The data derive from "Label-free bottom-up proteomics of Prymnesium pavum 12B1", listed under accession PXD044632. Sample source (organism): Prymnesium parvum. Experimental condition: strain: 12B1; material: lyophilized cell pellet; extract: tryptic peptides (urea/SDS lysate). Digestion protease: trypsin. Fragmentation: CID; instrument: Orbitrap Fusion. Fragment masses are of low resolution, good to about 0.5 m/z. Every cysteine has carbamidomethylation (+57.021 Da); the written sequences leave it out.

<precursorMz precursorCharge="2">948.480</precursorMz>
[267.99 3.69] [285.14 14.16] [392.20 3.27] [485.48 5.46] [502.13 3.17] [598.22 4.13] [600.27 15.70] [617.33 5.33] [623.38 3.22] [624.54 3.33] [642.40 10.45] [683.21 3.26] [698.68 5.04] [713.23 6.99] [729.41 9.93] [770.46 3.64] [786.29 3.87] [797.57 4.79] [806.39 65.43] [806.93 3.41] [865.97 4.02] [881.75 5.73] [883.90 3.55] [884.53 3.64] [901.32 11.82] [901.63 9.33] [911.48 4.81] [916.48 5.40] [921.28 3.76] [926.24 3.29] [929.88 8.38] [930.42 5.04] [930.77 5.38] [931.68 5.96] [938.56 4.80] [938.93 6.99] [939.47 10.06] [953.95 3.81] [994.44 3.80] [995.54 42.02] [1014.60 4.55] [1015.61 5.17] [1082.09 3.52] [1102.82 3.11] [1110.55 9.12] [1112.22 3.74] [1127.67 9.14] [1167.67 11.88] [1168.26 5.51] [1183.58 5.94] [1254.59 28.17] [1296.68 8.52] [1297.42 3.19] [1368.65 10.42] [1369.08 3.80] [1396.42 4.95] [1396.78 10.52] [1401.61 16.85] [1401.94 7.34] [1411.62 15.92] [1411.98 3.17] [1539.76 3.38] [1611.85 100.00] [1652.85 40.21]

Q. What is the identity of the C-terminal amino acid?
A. Lysine, symbol K.

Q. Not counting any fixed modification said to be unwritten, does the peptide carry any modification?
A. No.

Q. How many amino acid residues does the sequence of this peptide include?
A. 18 residues in total.

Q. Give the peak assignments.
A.
y4	485.48
y5 +D	600.27
y6 +I	713.23
y8 +PA	881.75
y9 +G	938.56
y10 +G	995.54
y11 +D	1110.55
y12 +G	1167.67
y13 +S	1254.59
y14 +F	1401.61
y16 +PL	1611.85
y16²⁺	806.39
b2 +FH	285.14
b5 +PLF	642.40
b6 +S	729.41
b7 +G	786.29
b8 +D	901.32
b10 +GG	1015.61
b12 +PA	1183.58
b13 +I	1296.68
b14 +D	1411.62
b15 +Q	1539.76
b16 +I	1652.85
a9	930.42
precursor-H2O²⁺	939.47

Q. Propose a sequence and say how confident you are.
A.
#1 FHPLFSGDGGPAIDQIPK 99%